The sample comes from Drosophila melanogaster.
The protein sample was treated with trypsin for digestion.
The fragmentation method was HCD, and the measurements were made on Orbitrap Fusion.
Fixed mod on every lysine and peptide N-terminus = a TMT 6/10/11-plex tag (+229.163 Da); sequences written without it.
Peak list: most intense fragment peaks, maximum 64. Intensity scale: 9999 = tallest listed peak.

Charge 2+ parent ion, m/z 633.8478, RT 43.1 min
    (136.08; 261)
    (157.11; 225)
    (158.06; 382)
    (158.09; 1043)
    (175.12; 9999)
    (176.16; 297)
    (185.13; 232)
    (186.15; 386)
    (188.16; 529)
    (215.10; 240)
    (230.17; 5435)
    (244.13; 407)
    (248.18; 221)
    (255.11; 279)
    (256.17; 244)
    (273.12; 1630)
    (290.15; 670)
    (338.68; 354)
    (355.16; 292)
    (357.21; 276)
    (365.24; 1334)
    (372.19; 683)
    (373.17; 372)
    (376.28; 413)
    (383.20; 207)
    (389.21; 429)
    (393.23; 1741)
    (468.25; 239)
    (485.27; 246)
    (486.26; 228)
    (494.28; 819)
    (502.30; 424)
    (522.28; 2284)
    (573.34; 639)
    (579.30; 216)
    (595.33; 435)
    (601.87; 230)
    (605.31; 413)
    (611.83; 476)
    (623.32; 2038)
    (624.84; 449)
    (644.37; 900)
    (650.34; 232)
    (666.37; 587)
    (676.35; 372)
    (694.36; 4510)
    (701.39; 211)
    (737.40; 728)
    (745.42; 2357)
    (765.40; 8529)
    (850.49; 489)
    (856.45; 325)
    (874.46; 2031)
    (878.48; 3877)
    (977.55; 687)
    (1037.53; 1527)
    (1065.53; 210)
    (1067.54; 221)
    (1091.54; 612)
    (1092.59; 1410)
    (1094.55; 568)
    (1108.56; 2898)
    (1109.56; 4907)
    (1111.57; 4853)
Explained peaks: y1 +R 175.12, y2 +D 290.15, y3 +V 389.21, y4 +L 502.30, y5 +A 573.34, y6 +A 644.37, y7 +T 745.42, y8 +E 874.46, b1 +Y 393.23, b2 +E 522.28, b3 +T 623.32, b4 +A 694.36, b5 +A 765.40, b6 +L 878.48, b7 +V 977.55, b8 +D 1092.59, y1-H2O 157.11, y1-NH3 158.09, y2-NH3 273.12, y3-NH3 372.19, y4-NH3 485.27, y8-H2O 856.45, b3-H2O 605.31, b4-H2O 676.35, a1 365.24, a2 494.28, a3 595.33, a4 666.37, a5 737.40, a6 850.49, precursor-H2O^2 624.84, int AL 185.13, int VD 215.10, int TAA 244.13, int AAL 256.17, int TAAL 357.21, int ETAA 373.17, immonium Y 136.08, intact tag 230.17
Top candidate: YETAALVDR
Probability correct: 0.99
Competing matches: none
Modified residues: only the fixed ones
Elemental formula: C53[13C]4H92N13[15N]O18
Precursor error: -0.6 ppm
Matched intensity: 74%
Taxon: Drosophila melanogaster
Measured neutral mass: 1265.681 Da